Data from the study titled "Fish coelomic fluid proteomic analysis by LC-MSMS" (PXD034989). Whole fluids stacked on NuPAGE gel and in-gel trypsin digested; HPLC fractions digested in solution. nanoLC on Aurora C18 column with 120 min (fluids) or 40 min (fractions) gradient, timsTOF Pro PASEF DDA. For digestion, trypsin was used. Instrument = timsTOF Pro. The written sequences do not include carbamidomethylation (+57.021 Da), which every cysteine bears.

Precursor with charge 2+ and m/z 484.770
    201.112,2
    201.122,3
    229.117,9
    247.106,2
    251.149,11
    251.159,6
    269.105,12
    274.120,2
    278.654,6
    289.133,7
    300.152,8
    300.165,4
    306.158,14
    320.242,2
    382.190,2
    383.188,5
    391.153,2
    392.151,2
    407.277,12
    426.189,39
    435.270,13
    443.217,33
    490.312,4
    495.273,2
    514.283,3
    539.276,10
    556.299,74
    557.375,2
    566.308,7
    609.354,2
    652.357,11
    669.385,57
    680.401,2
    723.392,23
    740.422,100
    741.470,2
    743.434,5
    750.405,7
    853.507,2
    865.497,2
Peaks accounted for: 306.158 is y_2, 443.217 is y_3, 556.299 is y_4, 278.654 is y_4^2, 669.385 is y_5, 740.422 is y_6, 853.507 is y_7, 229.117 is b_2, 300.152 is b_3, 289.133 is y_2-NH3, 426.189 is y_3-NH3, 539.276 is y_4-NH3, 652.357 is y_5-NH3, 723.392 is y_6-NH3, 201.122 is a_2, 251.149 is int LH, 269.105 is int HM, 382.190 is int LHM, 435.270 is int ALLH, 495.273 is int LLHM
Hits:
1. DIALLHMR - firm
Mods: none
Monoisotopic mass: 967.5273 Da
Bonds covered: 6 of 7
Observed mass: 967.525 Da
Stretches of unproven order: M7-R8